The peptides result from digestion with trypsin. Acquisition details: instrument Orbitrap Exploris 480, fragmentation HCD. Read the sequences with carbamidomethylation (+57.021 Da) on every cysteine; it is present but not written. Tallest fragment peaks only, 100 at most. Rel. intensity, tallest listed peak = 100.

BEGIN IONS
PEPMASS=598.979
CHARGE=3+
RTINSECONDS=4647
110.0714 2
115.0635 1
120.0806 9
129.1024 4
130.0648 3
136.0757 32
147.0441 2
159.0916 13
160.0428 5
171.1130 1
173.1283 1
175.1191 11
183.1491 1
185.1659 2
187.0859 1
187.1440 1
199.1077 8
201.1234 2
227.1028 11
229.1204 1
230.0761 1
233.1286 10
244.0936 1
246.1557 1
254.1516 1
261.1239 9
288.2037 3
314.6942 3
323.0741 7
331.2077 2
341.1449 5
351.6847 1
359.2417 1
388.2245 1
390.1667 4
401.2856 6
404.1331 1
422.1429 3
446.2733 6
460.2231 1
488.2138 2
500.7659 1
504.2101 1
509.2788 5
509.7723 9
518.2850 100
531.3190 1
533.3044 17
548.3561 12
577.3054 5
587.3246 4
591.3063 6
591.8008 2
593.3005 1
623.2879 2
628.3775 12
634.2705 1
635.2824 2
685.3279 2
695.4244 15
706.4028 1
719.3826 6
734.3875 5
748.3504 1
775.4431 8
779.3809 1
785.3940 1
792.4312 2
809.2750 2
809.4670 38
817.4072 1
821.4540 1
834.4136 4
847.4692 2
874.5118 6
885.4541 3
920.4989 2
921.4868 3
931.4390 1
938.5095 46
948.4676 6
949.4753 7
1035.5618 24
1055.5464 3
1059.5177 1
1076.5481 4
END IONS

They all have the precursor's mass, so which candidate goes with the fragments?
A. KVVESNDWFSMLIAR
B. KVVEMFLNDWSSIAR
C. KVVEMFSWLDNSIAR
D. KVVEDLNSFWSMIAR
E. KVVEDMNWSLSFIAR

Choose B, KVVEMFLNDWSSIAR.

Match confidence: 0.99
Fragment ions: y5 = 533.3044; immonium W = 159.0916; y1 = 175.1191; immonium F = 120.0806; y4 = 446.2733; y8 = 948.4676; y6 = 719.3826; b6 = 734.3875; y7 = 834.4136; b9 = 1076.5481; b5 = 587.3246; b7 = 847.4692; y3 = 359.2417; y8-NH3 = 931.4390; y2 = 246.1557; b9-NH3 = 1059.5177; prec-NH3^3 = 593.3005; y6-NH3^2 = 351.6847
Apparently also in the isolation window: YPENFFLLR (2+), giving b2 = 261.1239; y2 = 288.2037; b3 = 390.1667; y3 = 401.2856; b4 = 504.2101; y4 = 548.3561; y5 = 695.4244; y6 = 809.4670; y7 = 938.5095; y8 = 1035.5618